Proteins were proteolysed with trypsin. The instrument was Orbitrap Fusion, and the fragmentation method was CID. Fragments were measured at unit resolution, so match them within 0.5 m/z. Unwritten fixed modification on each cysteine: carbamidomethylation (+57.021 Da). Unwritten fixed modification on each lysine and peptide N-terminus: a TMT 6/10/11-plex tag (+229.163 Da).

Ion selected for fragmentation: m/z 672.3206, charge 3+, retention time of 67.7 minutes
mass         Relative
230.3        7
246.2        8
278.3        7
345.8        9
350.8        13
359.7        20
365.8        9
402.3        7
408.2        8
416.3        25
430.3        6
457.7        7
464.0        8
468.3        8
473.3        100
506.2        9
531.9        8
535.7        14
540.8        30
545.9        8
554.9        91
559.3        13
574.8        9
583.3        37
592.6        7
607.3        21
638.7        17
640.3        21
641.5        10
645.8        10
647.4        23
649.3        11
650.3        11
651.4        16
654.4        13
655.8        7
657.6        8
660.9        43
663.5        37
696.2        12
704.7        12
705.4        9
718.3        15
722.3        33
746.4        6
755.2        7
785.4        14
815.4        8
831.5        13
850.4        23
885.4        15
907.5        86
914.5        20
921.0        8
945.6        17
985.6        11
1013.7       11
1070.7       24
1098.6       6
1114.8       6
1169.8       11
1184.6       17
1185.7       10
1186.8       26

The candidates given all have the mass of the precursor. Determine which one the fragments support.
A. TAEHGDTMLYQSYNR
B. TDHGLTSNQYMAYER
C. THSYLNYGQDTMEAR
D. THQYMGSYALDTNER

Option C. Matched b and y ion counts: 4 for A, 6 for B, 26 for C and 2 for D.

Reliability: almost certain, 99%
Fragment annotation:
mz,ion
246.2,y2
278.3,b3++
359.7,b4++
416.3,b5++
468.3,b2
473.3,b6++
506.2,y4
535.7,y9++
545.9,b7-H2O++
554.9,b7++
583.3,b8++
592.6,y10++
607.3,y5
647.4,b9++
649.3,y11++
704.7,b10++
718.3,b4
722.3,y6
746.4,b11-H2O++
755.2,b11++
831.5,b5
850.4,y7
885.4,b13++
907.5,y8
921.0,b14++
945.6,b6
1184.6,y10
1185.7,y10 iso1